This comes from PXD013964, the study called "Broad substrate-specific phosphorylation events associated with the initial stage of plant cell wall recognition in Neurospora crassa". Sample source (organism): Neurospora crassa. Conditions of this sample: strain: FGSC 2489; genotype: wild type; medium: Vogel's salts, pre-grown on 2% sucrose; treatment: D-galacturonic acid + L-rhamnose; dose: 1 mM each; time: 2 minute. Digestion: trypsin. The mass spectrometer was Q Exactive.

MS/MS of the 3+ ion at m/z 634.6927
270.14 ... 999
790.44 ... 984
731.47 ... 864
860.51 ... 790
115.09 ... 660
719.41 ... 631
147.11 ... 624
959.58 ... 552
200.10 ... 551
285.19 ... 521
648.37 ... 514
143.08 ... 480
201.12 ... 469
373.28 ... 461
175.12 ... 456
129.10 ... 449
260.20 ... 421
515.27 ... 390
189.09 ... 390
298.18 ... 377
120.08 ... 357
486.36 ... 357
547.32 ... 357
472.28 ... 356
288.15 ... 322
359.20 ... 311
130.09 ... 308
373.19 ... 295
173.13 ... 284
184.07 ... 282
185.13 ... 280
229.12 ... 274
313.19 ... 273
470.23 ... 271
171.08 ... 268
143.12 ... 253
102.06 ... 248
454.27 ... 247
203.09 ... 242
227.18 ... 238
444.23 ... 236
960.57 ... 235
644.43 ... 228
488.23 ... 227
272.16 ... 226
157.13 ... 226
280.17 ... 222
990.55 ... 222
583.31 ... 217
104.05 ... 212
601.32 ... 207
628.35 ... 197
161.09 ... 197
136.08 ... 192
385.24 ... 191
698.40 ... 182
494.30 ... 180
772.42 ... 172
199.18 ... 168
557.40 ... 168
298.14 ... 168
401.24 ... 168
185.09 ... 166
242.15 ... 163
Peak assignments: y1 at 147.11, y2 at 260.20, y3 at 373.28, y4 at 486.36, y5 at 557.40, y6 at 644.43, y7 at 731.47, y8 at 860.51, y9 at 959.58, b2 at 143.08, b3 at 200.10, b4 at 313.19, b5 at 444.23, b6 at 515.27, b7 at 628.35, y1-H2O at 129.10, y1-NH3 at 130.09, a2 at 115.09, a4 at 285.19, int(AGL) at 242.15, int(SAI) at 272.16, int(AGLM) at 373.19, int(SAIL) at 385.24, Imm-E at 102.06, Imm-M at 104.05
Possible identities:
  AAGLMAIDTVVESSAILIK | 99%
Modified residues: none
Molecular formula: C84H148N20O27S
Theoretical neutral mass: 1901.0544 Da
Mass error: +1.0 ppm
Matched intensity: 44%
Bond coverage: 15 of 18
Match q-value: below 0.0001
From protein: ATP phosphoribosyltransferase (his-2, Q7SDF1)
Protein's organism: Neurospora crassa
Order not fixed by the main ion series: D8-V10